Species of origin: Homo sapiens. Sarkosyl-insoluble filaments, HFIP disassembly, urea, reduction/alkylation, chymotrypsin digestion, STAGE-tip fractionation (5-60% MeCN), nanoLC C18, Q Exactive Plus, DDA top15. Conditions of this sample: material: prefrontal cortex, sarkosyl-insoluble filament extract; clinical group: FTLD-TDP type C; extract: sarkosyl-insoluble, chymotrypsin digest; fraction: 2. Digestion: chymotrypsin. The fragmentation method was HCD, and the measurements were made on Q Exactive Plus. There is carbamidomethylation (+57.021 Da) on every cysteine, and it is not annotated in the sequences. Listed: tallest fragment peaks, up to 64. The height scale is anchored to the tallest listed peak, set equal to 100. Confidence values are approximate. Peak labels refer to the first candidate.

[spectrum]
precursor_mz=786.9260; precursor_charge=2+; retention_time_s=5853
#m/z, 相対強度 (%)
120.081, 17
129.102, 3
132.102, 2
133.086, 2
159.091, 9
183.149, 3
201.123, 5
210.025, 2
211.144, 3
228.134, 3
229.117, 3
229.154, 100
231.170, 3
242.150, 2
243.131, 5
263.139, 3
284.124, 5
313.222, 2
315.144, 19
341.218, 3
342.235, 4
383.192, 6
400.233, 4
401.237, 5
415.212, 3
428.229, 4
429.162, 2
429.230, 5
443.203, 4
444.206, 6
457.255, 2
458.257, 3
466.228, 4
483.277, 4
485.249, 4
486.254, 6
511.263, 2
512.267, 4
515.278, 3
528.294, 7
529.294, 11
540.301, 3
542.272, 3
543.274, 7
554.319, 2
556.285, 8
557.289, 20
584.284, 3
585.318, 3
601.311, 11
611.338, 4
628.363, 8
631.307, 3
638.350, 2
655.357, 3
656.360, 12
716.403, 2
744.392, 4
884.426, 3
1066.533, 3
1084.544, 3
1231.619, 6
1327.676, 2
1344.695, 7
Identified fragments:
mz,ion
120.081,imm F
132.102,y1
211.144,y2-H2O
229.154,y2
284.124,int PGE
342.235,y3
383.192,int PGEV
584.284,b5-NH3
601.311,b5
631.307,int PGEVTF
884.426,b8
1066.533,b10-H2O
1084.544,b10
1231.619,b11
1327.676,b12-NH3
1344.695,b12
Best candidate: NKMNLPGEVTFLPL, very likely
Modified residues: none | Formula: C72H117N17O20S | Calculated monoisotopic mass: 1571.8382 Da | Precursor error: -0.4 ppm | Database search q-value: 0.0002 | Precursor neutral mass: 1571.837 Da